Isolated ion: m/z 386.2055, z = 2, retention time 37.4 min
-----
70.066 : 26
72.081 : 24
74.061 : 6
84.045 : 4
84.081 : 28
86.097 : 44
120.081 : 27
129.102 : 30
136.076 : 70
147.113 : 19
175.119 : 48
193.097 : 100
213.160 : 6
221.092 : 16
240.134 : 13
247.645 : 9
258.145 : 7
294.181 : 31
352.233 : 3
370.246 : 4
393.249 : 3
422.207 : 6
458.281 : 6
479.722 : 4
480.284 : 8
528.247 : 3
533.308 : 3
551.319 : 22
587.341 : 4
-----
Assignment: GYASVFK 99%
Theoretical neutral mass: 770.3963 Da
Explained intensity: 70%
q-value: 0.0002
From protein: SOSS complex subunit B1 (Nabp2, Q8R2Y9)
Organism: Mus musculus
What each peak is:
* 147.113 = y1 +K
* 294.181 = y2 +F
* 393.249 = y3 +V
* 480.284 = y4 +S
* 551.319 = y5 +A
* 221.092 = b2 +GY
* 129.102 = y1-H2O
* 533.308 = y5-H2O
* 193.097 = a2
* 240.134 = internal ASV-H2O
* 258.145 = internal ASV
* 72.081 = imm. V
* 84.081 = imm. K-NH3
* 120.081 = imm. F
* 136.076 = imm. Y

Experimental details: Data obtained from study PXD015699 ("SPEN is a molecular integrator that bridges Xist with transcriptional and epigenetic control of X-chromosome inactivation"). The sample derives from Mus musculus. Sample details: material: nuclear extract; extract: GFP-trap immunoprecipitate. Protease for the digest: trypsin. Which instrument and fragmentation? Q Exactive HF-X and HCD.